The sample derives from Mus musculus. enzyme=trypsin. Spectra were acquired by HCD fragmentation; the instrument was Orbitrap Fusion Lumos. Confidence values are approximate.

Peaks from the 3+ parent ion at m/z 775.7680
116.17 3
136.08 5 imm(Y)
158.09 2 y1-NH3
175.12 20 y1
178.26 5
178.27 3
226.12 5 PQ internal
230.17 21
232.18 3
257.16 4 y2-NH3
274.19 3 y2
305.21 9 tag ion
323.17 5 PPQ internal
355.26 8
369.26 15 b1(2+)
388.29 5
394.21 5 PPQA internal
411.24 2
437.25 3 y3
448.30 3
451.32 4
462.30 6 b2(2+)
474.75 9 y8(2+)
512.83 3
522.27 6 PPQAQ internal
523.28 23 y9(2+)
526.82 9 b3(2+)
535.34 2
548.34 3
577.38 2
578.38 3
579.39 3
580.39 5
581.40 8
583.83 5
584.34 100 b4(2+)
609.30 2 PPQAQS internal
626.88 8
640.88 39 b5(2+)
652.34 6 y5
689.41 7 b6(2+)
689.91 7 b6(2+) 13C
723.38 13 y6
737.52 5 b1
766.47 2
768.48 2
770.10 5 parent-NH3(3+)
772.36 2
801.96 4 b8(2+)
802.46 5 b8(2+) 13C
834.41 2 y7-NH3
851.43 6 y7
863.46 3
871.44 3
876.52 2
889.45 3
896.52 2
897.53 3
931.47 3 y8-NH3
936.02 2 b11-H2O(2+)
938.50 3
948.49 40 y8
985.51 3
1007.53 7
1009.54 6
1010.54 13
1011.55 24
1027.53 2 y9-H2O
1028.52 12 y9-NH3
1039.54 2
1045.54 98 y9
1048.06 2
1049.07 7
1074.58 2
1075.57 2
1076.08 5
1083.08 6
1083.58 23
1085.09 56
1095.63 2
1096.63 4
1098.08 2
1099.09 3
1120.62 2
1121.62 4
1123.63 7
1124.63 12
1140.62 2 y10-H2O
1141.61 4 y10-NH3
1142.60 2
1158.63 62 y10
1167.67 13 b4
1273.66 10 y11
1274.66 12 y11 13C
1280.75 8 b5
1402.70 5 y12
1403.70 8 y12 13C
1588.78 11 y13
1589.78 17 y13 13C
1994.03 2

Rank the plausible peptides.
[+304.2071]-K[+304.2071]WEDLPPQAQSYVR (prob. 99%)

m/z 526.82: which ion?
Ion: b3(2+). m/z: 526.82. Corresponds to the first 3 residues (KWE), charge 2+.